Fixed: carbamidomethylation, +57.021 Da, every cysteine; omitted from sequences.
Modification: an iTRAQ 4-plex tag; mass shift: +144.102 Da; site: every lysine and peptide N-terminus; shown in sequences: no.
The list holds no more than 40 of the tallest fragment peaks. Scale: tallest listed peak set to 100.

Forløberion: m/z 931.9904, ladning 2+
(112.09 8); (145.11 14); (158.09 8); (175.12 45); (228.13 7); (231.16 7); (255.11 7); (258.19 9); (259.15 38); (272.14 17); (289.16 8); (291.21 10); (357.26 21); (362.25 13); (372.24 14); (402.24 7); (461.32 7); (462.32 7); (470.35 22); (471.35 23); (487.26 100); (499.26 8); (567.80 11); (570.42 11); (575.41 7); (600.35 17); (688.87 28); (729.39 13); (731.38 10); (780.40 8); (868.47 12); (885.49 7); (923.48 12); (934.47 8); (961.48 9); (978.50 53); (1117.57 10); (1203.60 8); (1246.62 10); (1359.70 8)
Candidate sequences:
1) NLDIERPTYTNLNR - 99%
Modifications: only the fixed ones; Precursor error: -5.7 ppm; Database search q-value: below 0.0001; Precursor neutral mass: 1861.966 Da
Annotation:
(112.09 8) <imm. R-NH3>; (145.11 14) <whole tag>; (158.09 8) <y1-NH3>; (175.12 45) <y1>; (228.13 7) <internal NL>; (231.16 7) <a1>; (255.11 7) <n/a>; (258.19 9) <n/a>; (259.15 38) <b1>; (272.14 17) <y2-NH3>; (289.16 8) <y2>; (291.21 10) <n/a>; (357.26 21) <n/a>; (362.25 13) <n/a>; (372.24 14) <b2>; (402.24 7) <y3>; (461.32 7) <n/a>; (462.32 7) <n/a>; (470.35 22) <n/a>; (471.35 23) <n/a>; (487.26 100) <b3>; (499.26 8) <y4-NH3>; (567.80 11) <y9 2+>; (570.42 11) <n/a>; (575.41 7) <n/a>; (600.35 17) <b4>; (688.87 28) <y11 2+>; (729.39 13) <b5>; (731.38 10) <b11 2+>; (780.40 8) <y6>; (868.47 12) <b6-NH3>; (885.49 7) <b6>; (923.48 12) <precursor-NH3 2+>; (934.47 8) <n/a>; (961.48 9) <y8-NH3>; (978.50 53) <y8>; (1117.57 10) <y9-NH3>; (1203.60 8) <n/a>; (1246.62 10) <y10-NH3>; (1359.70 8) <y11-NH3>

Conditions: The sample was taken from Mus musculus. Sample details: material: sperm; itraq mix: Cmtm4 knockout and wild type. Protein digestion was performed with trypsin. Note that the instrument was Q Exactive.